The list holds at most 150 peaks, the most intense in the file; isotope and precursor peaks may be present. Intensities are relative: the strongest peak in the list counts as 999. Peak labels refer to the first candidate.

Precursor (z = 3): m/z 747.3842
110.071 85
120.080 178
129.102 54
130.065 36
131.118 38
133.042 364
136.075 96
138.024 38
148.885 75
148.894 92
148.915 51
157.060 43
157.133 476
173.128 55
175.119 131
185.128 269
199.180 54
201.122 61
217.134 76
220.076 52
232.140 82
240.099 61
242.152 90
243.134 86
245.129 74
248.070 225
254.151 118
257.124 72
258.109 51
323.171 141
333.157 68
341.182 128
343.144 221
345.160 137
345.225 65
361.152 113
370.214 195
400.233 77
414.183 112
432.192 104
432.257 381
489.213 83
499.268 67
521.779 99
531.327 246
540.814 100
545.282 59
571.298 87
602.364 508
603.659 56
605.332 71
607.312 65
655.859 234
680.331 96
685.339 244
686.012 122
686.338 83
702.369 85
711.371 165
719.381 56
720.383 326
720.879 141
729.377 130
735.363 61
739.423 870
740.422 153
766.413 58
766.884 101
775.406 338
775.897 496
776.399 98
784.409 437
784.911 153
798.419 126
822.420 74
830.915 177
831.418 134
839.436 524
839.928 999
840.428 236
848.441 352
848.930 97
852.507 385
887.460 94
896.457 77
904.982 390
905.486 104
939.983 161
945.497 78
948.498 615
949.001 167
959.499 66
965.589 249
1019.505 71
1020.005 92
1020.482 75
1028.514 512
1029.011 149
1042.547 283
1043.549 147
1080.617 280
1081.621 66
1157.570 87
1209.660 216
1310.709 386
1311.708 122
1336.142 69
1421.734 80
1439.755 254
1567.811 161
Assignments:
175.119 → y1 +R
232.140 → y2 +G
345.225 → y3 +L
432.257 → y4 +S
531.327 → y5 +V
602.364 → y6 +A
739.423 → y7 +H
370.214 → y7(2+)
852.507 → y8 +L
965.589 → y9 +L
1080.617 → y10 +D
540.814 → y10(2+)
1209.660 → y11 +E
605.332 → y11(2+)
1310.709 → y12 +T
655.859 → y12(2+)
1439.755 → y13 +E
720.383 → y13(2+)
1567.811 → y14 +Q
784.409 → y14(2+)
848.441 → y15(2+) +Q
904.982 → y16(2+) +L
948.498 → y17(2+) +S
1028.514 → y18(2+) +C(cam)
686.012 → y18(3+)
185.128 → b2 +AL
345.160 → b3 +C(cam)
432.192 → b4 +S
545.282 → b5 +L
1421.734 → y13-H2O
711.371 → y13-H2O(2+)
775.406 → y14-H2O(2+)
775.897 → y14-NH3(2+)
839.436 → y15-H2O(2+)
839.928 → y15-NH3(2+)
939.983 → y17-NH3(2+)
1019.505 → y18-H2O(2+)
414.183 → b4-H2O
157.133 → a2
173.128 → internal SL-CO
201.122 → internal SL
220.076 → internal C(cam)S-CO
240.099 → internal QE-H2O
242.152 → internal LQ
248.070 → internal C(cam)S
257.124 → internal QQ
258.109 → internal QE
343.144 → internal LC(cam)S-H2O
361.152 → internal LC(cam)S
489.213 → internal C(cam)SLQ
110.071 → imm. H
133.042 → imm. C(cam)
720.879 → y13(2+) isotope
740.422 → y7 isotope
776.399 → y14-NH3(2+) isotope
784.911 → y14(2+) isotope
840.428 → y15-NH3(2+) isotope
905.486 → y16(2+) isotope
949.001 → y17(2+) isotope
1020.005 → y18-H2O(2+) isotope
1029.011 → y18(2+) isotope
1081.621 → y10 isotope
1311.708 → y12 isotope
Putative peptide: ALC(cam)SLQQETEDLLHAVSLGR
Confidence: 99%
Modified residues: carbamidomethylation on C3 | Monoisotopic mass: 2239.1267 Da | Mass error: +1.8 ppm | Cleavages seen: 18 of 19 | Protein match: Fms-interacting protein (TGME49_229750, S8GB77) | Residues: 584-603 | Species: Toxoplasma gondii | Neutral mass: 2239.131 Da | Order not shown by the fragments: A1-L2

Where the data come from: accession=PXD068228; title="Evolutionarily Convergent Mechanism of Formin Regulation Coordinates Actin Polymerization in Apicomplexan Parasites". The sample under study is from Toxoplasma gondii ME49. Sample details: strain: ME49; extract: in-gel tryptic digest. Digestion enzyme: trypsin. Acquisition was done on Orbitrap Eclipse.